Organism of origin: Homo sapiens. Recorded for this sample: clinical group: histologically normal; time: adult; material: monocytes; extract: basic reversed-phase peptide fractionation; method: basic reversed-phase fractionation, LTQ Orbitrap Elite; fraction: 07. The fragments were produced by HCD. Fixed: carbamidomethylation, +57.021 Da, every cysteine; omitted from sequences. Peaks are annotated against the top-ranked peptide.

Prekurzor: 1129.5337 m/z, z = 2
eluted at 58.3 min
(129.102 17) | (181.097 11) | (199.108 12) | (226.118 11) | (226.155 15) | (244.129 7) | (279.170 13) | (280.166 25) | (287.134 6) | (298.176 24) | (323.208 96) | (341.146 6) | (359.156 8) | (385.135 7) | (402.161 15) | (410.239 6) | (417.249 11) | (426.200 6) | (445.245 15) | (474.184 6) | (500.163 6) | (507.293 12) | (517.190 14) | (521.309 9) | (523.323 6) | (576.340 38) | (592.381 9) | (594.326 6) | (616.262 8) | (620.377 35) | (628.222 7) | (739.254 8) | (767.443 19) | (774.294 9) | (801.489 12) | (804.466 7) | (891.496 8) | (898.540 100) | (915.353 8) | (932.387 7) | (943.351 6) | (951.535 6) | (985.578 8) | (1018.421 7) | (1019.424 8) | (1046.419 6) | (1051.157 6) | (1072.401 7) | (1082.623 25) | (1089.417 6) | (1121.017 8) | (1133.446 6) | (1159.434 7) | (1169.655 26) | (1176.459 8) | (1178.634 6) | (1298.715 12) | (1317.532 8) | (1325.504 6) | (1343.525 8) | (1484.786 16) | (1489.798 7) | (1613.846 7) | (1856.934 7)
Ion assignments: y2 +FI = 279.17 | y5 +PTV = 576.34 | y7 +PK = 801.49 | y8 +P = 898.54 | y9 +S = 985.58 | y10 +P = 1082.62 | y11 +S = 1169.66 | y12 +E = 1298.72 | y13 +W = 1484.79 | y14 +E = 1613.85 | y16 +DQ = 1856.93 | b2 +(carb)-DK = 287.13 | b3 +D = 402.16 | b4 +D = 517.19 | b6 +QE = 774.29 | b8 +WE = 1089.42 | b9 +S = 1176.46 | b3-NH3 = 385.14 | b4-NH3 = 500.16 | b5-NH3 = 628.22 | b7-NH3 = 943.35 | b8-NH3 = 1072.40 | b9-NH3 = 1159.43 | b11-NH3 = 1343.53 | b16-NH3 2+ = 932.39 | precursor-NH3 2+ = 1121.02 | int(PT-H2O) = 181.10 | int(PT) = 199.11 | int(PK) = 226.16 | int(KD) = 244.13 | int(PTV-H2O) = 280.17 | int(PTV) = 298.18 | int(PPK) = 323.21 | int(KDD) = 359.16 | int(SPPK) = 410.24 | int(PTVF) = 445.25 | int(PSPPK) = 507.29 | int(PPKPT) = 521.31 | int(PKPTV) = 523.32 | int(PPKPTV) = 620.38
ID: (carb)-DKDDQEWESPSPPKPTVFI (0.99)
Chemical formula: C101H148N24O35 | Error: -0.5 ppm | From protein: Death-associated protein 1 (DAP, P51397) | Location: 41-59 | Species: Homo sapiens | Order taken from the database: D1-K2, P13-K14, P15-V17, F18-I19